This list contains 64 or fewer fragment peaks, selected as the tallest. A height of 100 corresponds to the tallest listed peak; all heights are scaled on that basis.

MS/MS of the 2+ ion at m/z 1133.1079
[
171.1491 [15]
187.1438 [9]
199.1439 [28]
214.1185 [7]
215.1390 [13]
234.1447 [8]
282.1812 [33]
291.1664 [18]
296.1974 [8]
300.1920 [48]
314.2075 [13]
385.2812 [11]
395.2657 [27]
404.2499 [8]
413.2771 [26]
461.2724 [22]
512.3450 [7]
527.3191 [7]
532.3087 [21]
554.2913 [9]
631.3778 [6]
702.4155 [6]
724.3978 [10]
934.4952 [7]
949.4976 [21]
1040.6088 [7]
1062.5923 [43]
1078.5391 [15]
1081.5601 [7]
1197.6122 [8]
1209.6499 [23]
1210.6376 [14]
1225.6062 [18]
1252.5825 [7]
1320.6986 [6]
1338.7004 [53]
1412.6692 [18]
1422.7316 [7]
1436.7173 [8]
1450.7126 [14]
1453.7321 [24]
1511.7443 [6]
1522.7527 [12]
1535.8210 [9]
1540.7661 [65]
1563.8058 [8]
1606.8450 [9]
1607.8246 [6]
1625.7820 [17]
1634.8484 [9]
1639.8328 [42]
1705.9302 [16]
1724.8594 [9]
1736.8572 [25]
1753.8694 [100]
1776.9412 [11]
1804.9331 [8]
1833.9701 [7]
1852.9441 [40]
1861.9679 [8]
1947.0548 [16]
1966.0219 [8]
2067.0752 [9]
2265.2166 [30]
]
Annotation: 234.14: y2 +SK | 291.17: y3 +G | 404.25: y4 +L | 461.27: y5 +G | 532.31: y6 +A | 631.38: y7 +V | 702.42: y8 +A | 1040.61: y11 +PQI | 1453.73: y14 +D(na)EF | 1540.77: y15 +S | 1639.83: y16 +V | 1753.87: y17 +N | 1852.94: y18 +V | 1966.02: y19 +L | 2067.08: y20 +T | 199.14: b2 +VV | 300.19: b3 +T | 413.28: b4 +L | 512.35: b5 +V | 949.50: b9 | 1078.54: b10 +E | 1225.61: b11 +F | 1450.71: b13 +PQ | 1563.81: b14 +I | 1634.85: b15 +A | 1804.93: b17 +VA | 1861.97: b18 +G | 1522.75: y15-H2O | 1736.86: y17-NH3 | 282.18: b3-H2O | 395.27: b4-H2O | 171.15: a2 | 385.28: a4 | 1197.61: a11 | 1422.73: a13 | 1606.85: a15 | 1776.94: a17 | 1833.97: a18 | 2265.22: precursor | 187.14: int. TL-CO | 214.12: int. VN | 215.14: int. TL | 296.20: int. VTL-H2O | 314.21: int. VTL
Top hit: VVTLVNVSDEFPQIAVAGLGSK, carrying a sodium ion in place of a proton (+21.982 Da) at an undetermined site, 90%
Observed mass: 2264.201 Da

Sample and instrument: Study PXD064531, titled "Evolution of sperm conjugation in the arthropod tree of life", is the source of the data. The sample: organism: Cuerna striata; material: spermatostyles (pooled from several males); extract: SDS-PAGE gel slice, in-gel tryptic digest; fraction: gel slice 2. The digestion used trypsin. Recorded on Orbitrap Fusion Lumos.